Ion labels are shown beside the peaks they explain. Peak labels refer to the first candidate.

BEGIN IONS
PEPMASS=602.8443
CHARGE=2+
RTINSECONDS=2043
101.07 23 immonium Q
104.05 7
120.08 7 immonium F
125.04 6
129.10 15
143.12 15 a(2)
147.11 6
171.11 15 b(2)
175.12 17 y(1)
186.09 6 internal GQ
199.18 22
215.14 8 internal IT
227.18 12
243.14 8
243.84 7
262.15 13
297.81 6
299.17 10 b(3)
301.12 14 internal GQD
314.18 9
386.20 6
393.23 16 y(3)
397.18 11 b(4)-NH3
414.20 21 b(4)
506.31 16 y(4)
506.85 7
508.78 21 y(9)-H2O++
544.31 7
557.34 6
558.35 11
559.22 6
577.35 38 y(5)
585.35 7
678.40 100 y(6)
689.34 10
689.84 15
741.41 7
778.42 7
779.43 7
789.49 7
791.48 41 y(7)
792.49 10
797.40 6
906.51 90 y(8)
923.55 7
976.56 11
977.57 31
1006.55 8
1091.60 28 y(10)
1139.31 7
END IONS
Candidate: LGQDITALFAR (0.99)
Calculated monoisotopic mass: 1203.6612 Da
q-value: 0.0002
Protein: Methyl-accepting chemotaxis protein (C3Y92_03000, A0A4P6HGQ5)
Precursor neutral mass: 1203.674 Da

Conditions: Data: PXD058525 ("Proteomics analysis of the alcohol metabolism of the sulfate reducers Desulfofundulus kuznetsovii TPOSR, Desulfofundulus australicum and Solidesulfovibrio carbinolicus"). Recorded for this sample: material: cells; genotype: wild type; treatment: electron donor: ethanol; dose: 20 mM; medium: sulfate basal medium with cobalt and vitamin B12; time: mid-exponential phase. Proteins were digested with trypsin. Instrument: Orbitrap Exploris 480 (fragmentation by HCD).